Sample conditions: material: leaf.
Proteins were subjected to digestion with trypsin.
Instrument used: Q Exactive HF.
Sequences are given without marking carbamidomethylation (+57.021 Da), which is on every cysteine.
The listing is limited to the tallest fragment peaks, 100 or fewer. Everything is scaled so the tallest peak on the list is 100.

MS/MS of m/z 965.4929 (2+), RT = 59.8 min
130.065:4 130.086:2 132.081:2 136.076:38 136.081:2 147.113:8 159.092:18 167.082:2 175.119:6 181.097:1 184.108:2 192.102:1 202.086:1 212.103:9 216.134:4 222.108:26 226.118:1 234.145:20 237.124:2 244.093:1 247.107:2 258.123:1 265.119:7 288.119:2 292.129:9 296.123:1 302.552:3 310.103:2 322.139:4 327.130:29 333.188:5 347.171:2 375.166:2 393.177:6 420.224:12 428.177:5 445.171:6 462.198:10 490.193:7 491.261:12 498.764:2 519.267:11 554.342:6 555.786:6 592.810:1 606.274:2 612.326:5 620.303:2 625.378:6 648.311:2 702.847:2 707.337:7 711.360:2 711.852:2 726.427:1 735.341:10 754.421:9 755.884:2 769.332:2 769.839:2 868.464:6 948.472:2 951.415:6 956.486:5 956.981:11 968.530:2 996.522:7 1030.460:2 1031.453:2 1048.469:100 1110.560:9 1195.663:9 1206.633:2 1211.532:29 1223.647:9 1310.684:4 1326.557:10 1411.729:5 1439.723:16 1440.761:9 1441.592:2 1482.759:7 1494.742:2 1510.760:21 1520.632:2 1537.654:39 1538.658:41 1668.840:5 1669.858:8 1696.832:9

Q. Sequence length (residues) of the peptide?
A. 18 amino acid residues.

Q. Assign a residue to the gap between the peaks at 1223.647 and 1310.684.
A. Subtraction gives 87.037, which matches the residue mass of serine (S) (87.032).

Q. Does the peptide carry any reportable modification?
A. No modifications to list.

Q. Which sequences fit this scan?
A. RVGAGLAENQNLSEAWSK
Confidence in the match: 0.99

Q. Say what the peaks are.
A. y1 147.113, y2 234.145, y3 420.224, y4 491.261, y5 620.303, y6 707.337, b6 554.342, b7 625.378, b8 754.421, b9 868.464, b10 996.522, b10^2 498.764, b11 1110.560, b11^2 555.786, b12 1223.647, b12^2 612.326, b13 1310.684, b14 1439.723, b15 1510.760, b15^2 755.884, b16 1696.832, y1-NH3 130.086, y2-H2O 216.134, b12-NH3 1206.633, b14-H2O^2 711.360, b14-NH3^2 711.852, a8 726.427, a10 968.530, a14 1411.729, a15 1482.759, a16 1668.840, p-H2O^2 956.486, p-NH3^2 956.981, SEA internal 288.119, immonium W 159.092

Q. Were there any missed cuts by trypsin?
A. 1, located after R1.

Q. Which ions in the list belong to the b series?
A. b6, b7, b8, b9, b10, b11, b12, b13, b14, b15 and b16.